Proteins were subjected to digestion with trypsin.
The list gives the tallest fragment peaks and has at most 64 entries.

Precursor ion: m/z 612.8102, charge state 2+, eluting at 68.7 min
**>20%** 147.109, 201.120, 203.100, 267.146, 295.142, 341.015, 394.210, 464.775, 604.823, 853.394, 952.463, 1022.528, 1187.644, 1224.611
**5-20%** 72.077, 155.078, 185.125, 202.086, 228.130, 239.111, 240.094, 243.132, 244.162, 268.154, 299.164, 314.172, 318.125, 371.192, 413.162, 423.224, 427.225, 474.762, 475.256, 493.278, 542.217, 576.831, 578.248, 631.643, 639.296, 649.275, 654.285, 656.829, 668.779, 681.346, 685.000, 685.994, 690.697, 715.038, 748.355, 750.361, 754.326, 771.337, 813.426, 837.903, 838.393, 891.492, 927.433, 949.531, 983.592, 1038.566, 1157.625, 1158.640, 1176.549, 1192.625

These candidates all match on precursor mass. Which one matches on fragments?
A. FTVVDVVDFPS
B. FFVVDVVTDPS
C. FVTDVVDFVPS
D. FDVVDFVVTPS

Option: B; peptide: FFVVDVVTDPS. For the b and y ions, the match counts are 2 for A, 6 for B, 2 for C and 2 for D.

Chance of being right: 0.98
Fragment annotation: y2 (203.10), a2 (267.15), b2 (295.14), b3 (394.21), b9 (1022.53), p (1224.61), y3 (318.13), b4 (493.28)